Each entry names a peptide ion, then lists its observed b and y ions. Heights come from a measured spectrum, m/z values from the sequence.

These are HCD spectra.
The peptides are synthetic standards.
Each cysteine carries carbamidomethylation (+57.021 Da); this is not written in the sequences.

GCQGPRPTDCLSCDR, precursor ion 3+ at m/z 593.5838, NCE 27
m/z:175.12 y:5 ion:y1; m/z:218.06 y:24 ion:b2; m/z:269.11 y:2 ion:y4++; m/z:346.12 y:4 ion:b3; m/z:403.14 y:4 ion:b4
m/z:405.67 y:2 ion:y6++; m/z:450.18 y:5 ion:y3; m/z:537.21 y:27 ion:y4; m/z:562.23 y:4 ion:y9++; m/z:565.23 y:6 ion:b10++
m/z:621.77 y:4 ion:b11++; m/z:640.28 y:2 ion:y10++; m/z:650.29 y:9 ion:y5; m/z:656.29 y:3 ion:b6; m/z:688.81 y:32 ion:y11++
m/z:717.32 y:100 ion:y12++; m/z:781.35 y:93 ion:y13++; m/z:810.32 y:6 ion:y6; m/z:925.35 y:2 ion:y7; m/z:969.42 y:2 ion:b9
m/z:1123.45 y:2 ion:y9; m/z:1129.45 y:2 ion:b10

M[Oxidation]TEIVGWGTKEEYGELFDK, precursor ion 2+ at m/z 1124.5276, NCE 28
m/z:147.11 y:17 ion:y1; m/z:249.09 y:47 ion:b2; m/z:262.14 y:32 ion:y2; m/z:378.13 y:53 ion:b3; m/z:409.21 y:43 ion:y3
m/z:491.22 y:64 ion:b4; m/z:522.29 y:27 ion:y4; m/z:590.29 y:27 ion:b5; m/z:647.31 y:11 ion:b6; m/z:708.36 y:20 ion:y6
m/z:829.89 y:32 ion:y14++; m/z:833.39 y:9 ion:b7; m/z:871.42 y:26 ion:y7; m/z:879.42 y:29 ion:y15++; m/z:890.41 y:13 ion:b8
m/z:935.96 y:28 ion:y16++; m/z:1000.46 y:20 ion:y8; m/z:1051.01 y:13 ion:y18++; m/z:1051.47 y:9 ion:b18++; m/z:1129.50 y:13 ion:y9
m/z:1248.59 y:8 ion:b11; m/z:1358.65 y:14 ion:y11; m/z:1415.67 y:71 ion:y12; m/z:1601.75 y:21 ion:y13; m/z:1658.77 y:100 ion:y14
m/z:1757.84 y:44 ion:y15

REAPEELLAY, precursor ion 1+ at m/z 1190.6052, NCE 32
m/z:253.12 y:3 ion:y2; m/z:286.15 y:48 ion:b2; m/z:357.19 y:41 ion:b3; m/z:454.24 y:5 ion:b4; m/z:583.28 y:81 ion:b5
m/z:712.33 y:100 ion:b6; m/z:825.41 y:26 ion:b7; m/z:834.42 y:9 ion:y7; m/z:905.46 y:5 ion:y8; m/z:938.49 y:35 ion:b8
m/z:1009.53 y:58 ion:b9